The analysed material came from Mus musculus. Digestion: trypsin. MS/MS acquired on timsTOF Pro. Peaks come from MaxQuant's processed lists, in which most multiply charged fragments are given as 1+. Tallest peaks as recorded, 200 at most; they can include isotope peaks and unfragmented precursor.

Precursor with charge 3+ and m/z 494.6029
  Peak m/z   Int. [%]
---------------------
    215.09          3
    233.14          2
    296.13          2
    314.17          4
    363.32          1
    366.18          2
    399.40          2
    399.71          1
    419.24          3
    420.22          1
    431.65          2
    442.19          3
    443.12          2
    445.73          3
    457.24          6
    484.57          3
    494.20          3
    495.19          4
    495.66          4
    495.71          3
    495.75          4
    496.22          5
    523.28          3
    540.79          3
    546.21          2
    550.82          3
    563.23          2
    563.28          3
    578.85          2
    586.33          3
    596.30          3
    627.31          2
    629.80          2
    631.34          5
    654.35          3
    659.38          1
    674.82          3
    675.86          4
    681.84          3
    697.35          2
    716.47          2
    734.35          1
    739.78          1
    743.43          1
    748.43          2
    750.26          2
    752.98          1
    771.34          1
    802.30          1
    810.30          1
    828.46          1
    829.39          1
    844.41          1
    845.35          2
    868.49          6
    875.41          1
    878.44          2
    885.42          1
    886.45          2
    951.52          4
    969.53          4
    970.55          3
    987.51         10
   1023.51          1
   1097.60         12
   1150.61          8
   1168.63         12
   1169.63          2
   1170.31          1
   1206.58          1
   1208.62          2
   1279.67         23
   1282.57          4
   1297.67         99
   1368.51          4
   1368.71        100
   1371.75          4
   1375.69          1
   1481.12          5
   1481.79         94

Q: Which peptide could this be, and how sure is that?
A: LAEAQTK[hydroxyisobutyryl]ELHQK 90%

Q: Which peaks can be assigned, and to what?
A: 314.17 (b3), 540.79 (y8-NH3++), 596.30 (b6-H2O), 654.35 (y5), 675.86 (y11-H2O++), 828.46 (b7), 868.49 (y6), 951.52 (y7-H2O), 969.53 (y7), 1097.60 (y8), 1150.61 (y9-H2O), 1168.63 (y9), 1169.63 (y9 iso1), 1279.67 (y10-H2O), 1297.67 (y10), 1368.71 (y11), 1481.79 (precursor)

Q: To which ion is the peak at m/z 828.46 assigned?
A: Assignment for m/z 828.46: b7, i.e. the first 7 residues (LAEAQTK), charge 1+.

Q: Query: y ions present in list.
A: y5, y6, y7, y8, y9, y10 and y11.

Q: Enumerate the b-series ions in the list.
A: b3 and b7.

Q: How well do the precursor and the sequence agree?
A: Error in ppm: -1.1 (calculated m/z 494.6035).